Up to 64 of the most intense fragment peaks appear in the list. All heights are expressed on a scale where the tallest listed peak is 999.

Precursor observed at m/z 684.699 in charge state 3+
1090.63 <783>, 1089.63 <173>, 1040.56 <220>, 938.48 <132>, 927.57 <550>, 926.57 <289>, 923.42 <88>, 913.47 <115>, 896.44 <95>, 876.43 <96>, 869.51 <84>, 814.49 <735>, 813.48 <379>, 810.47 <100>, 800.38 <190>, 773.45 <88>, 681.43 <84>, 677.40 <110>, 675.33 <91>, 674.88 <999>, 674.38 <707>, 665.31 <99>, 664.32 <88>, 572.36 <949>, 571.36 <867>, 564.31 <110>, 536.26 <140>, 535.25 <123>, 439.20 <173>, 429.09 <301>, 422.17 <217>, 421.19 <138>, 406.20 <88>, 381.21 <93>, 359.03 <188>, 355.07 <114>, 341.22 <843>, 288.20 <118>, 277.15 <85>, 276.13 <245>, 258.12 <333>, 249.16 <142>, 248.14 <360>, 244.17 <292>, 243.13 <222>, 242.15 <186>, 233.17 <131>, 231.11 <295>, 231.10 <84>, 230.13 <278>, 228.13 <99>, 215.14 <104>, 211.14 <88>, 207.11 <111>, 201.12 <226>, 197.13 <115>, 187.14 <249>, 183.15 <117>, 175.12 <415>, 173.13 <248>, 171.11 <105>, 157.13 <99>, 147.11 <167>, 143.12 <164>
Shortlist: {"IQNELSDIVTEEVQIPPK": 0.99}
Explained intensity: 15% | Bond coverage: 9 of 17 | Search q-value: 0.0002 | Species: Drosophila melanogaster
Assigned peaks: 147.11 -> y1; 171.11 -> y3(2+); 242.15 -> b2; 244.17 -> y2; 341.22 -> y3; 681.43 -> y6; 800.38 -> b7; 810.47 -> y7; 896.44 -> b8-17; 913.47 -> b8; 1040.56 -> y9

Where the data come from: Species sampled: Drosophila melanogaster. Conditions of this sample: strain: S2R+; material: cells; genotype: control knockdown (lacZ dsRNA). Cleaved with trypsin. Spectra were acquired by HCD fragmentation; the instrument was Q Exactive Plus.